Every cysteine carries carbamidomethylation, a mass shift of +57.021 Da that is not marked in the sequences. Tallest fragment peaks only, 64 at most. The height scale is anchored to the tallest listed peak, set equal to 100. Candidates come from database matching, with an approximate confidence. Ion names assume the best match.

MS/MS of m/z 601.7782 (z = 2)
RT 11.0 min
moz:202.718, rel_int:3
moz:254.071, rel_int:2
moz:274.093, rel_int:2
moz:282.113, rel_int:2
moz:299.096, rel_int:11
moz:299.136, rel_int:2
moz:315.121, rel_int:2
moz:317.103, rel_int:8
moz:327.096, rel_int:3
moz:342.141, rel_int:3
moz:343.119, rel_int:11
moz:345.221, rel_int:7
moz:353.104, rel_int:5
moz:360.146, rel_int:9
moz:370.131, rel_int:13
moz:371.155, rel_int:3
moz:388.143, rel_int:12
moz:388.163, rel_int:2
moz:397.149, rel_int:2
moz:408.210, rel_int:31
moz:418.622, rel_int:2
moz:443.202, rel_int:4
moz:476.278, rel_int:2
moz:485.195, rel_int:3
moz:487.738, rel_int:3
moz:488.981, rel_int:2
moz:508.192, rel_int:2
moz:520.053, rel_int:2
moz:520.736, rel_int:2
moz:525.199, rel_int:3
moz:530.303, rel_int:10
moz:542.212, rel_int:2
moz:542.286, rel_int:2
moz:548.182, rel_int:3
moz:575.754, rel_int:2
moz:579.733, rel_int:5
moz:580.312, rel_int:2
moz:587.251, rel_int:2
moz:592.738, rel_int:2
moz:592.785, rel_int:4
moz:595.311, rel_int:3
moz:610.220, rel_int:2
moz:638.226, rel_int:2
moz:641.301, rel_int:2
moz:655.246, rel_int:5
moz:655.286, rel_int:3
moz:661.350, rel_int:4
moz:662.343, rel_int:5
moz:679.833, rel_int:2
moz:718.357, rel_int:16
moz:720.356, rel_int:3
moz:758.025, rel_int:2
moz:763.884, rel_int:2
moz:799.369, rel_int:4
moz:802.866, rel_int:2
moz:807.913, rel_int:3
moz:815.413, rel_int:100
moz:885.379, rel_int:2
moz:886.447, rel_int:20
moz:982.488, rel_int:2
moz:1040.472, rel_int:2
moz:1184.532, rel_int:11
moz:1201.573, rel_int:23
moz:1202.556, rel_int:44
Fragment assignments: y3 +AVR = 345.221, y5 +NA = 530.303, y7 +GM = 718.357, y8 +P = 815.413, y8²⁺ = 408.210, y9 +A = 886.447, b4 = 317.103, b5 +A = 388.143, b6 +P = 485.195, b7 +G = 542.212, b4-H2O = 299.096, b5-H2O = 370.131, b8-H2O = 655.246, a5 = 360.146, precursor = 1202.556, int(MNAA) = 388.163
Match: SGGDAPGMNAAVR
Confidence: very high, 99%
Close rivals: none close
Modified residues: none
Precursor mass error: -7.6 ppm
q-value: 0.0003
Neutral mass: 1201.542 Da
Specificity: one end was not made by the enzyme
Stretches of unproven order: S1-D4, N9-A10, A11-R13

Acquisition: Proteins were subjected to digestion with trypsin.